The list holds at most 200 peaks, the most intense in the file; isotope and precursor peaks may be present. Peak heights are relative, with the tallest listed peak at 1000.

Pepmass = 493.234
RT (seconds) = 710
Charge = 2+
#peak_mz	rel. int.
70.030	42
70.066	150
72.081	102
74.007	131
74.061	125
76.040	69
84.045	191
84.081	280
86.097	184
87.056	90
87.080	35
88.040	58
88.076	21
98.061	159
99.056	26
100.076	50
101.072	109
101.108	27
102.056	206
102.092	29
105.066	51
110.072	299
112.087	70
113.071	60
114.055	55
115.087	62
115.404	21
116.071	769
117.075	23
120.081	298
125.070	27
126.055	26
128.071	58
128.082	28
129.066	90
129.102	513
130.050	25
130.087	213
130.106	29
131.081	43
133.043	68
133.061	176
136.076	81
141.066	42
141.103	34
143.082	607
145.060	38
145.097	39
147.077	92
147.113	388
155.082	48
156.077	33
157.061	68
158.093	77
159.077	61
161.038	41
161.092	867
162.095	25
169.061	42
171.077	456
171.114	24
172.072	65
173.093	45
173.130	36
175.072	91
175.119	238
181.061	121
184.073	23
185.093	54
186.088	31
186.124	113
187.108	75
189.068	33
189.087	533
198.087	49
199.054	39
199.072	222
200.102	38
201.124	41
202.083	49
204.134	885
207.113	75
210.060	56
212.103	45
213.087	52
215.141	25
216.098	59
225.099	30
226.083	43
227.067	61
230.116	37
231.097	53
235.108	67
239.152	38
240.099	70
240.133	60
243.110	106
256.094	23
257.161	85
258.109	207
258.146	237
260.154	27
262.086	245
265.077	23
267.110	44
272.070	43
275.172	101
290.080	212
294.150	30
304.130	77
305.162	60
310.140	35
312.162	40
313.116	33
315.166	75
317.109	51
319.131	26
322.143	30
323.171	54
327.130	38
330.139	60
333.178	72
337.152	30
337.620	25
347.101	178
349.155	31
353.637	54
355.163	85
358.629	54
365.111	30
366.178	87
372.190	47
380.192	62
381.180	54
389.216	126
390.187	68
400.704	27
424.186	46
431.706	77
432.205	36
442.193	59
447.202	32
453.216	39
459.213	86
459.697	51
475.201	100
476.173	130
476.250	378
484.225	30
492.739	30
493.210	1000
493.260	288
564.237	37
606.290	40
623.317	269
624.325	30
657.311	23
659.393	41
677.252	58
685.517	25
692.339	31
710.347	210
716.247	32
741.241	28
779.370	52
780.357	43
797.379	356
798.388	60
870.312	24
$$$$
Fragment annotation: {"74.06": "immonium T", "84.05": "immonium Q-NH3", "84.08": "immonium K-NH3", "87.06": "immonium N", "101.07": "immonium Q", "101.11": "immonium K", "120.08": "immonium F", "129.10": "y1-H2O", "130.09": "y1-NH3", "130.11": "y1-H2O M+1", "147.11": "y1", "161.09": "a2", "162.10": "a2 M+1", "171.08": "b2-H2O", "189.09": "b2", "230.12": "y4-NH3++", "257.16": "y2-H2O", "258.11": "b3-H2O", "258.15": "y2-NH3", "275.17": "y2", "304.13": "int SSF-H2O", "312.16": "y5++", "322.14": "int SSF", "330.14": "int SNQ", "372.19": "y3-NH3", "389.22": "y3", "390.19": "y7-H2O++", "476.25": "y4", "484.23": "parent-H2O++", "606.29": "y5-NH3", "623.32": "y5", "624.33": "y5 M+1", "692.34": "y6-H2O", "710.35": "y6", "779.37": "y7-H2O", "780.36": "y7-NH3", "797.38": "y7", "798.39": "y7 M+1"}
Interpretation: STSSFSNQK (confidence 0.99)
Modifications: none
Cleavages seen: 7 of 8
From protein: DUF4440 domain-containing protein (CELE_Y105C5B.5, Q9U315)
Order not fixed by the main ion series: S1-T2

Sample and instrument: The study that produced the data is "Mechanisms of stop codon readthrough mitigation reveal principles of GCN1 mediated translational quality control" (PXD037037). Organisms in this study: Caenorhabditis elegans and Homo sapiens. Proteins were digested with trypsin. Instrument used: Q Exactive HF. Fragmentation used: HCD.